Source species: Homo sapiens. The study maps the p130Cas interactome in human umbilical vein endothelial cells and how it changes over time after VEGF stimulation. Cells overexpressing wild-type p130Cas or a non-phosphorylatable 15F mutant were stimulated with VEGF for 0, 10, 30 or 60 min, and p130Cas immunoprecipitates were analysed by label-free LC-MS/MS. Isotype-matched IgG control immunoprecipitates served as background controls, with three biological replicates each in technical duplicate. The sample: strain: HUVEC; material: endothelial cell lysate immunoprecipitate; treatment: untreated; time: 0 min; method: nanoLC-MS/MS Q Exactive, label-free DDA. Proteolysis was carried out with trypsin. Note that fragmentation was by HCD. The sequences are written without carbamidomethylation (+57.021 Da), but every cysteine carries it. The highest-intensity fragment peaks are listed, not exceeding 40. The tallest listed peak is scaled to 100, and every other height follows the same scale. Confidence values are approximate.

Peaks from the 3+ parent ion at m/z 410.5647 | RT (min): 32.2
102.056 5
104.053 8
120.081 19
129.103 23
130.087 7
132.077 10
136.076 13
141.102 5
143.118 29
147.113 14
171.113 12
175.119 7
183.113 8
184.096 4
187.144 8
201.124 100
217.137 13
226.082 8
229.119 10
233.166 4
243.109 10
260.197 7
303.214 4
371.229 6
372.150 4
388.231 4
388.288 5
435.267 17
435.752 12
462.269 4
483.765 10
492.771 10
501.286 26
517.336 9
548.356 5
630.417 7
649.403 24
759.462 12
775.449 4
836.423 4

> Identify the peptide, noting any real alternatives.
1. DLNQEIEKLK (very high)

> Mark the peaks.
147.113 → y1 +K
260.197 → y2 +L
388.288 → y3 +K
517.336 → y4 +E
630.417 → y5 +I
759.462 → y6 +E
501.286 → y8++ +NQ
229.119 → b2 +DL
129.103 → y1-H2O
130.087 → y1-NH3
371.229 → y6-H2O++
435.752 → y7-NH3++
492.771 → y8-NH3++
201.124 → a2
243.109 → internal NQ
372.150 → internal NQE
102.056 → immonium E

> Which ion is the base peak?
The signal at m/z 201.124 is annotated a2: the first 2 residues (DL), charge 1+, minus CO.

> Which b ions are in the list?
b2.

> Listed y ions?
y1, y2, y3, y4, y5, y6 and y8.